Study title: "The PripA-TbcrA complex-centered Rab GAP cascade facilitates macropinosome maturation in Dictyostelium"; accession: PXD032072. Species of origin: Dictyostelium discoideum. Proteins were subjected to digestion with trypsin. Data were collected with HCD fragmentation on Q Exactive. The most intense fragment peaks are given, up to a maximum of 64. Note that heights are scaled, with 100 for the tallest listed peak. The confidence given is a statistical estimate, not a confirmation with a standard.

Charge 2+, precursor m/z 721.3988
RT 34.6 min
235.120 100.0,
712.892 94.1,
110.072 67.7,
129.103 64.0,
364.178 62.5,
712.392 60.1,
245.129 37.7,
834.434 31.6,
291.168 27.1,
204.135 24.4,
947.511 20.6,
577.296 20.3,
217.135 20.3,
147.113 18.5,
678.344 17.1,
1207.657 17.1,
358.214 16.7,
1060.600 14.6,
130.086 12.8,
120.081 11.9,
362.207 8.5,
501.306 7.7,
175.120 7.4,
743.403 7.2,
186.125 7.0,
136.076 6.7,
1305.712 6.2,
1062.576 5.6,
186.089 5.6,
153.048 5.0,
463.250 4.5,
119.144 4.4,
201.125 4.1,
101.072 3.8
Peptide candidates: {"HPFIIGVTGGTASGK": "99%"}
Modified residues: none | Chemical formula: C65H104N18O19 | Calculated monoisotopic mass: 1440.7725 Da | Precursor mass error: +7.3 ppm | Matched intensity: 91% | Bonds covered: 11 of 14 | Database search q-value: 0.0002 | Organism: Dictyostelium discoideum | Neutral mass: 1440.783 Da | Residues the ladder does not order: H1-P2, G6-V7
Peak assignments:
b_2 235.12
prec-H2O^2+ isotope 712.89
H immonium 110.07
y_1-H2O 129.10
b_3-H2O 364.18
prec-H2O^2+ 712.39
PF internal 245.13
y_10 834.43
y_3 291.17
y_2 204.14
y_11 947.51
y_7 577.30
PF-CO internal 217.14
y_1 147.11
y_8 678.34
PFI internal 358.21
y_12 1060.60
y_1-NH3 130.09
F immonium 120.08
y_4 362.21
y_2-H2O 186.13
b_11-H2O 1062.58
y_5 463.25
VT internal 201.13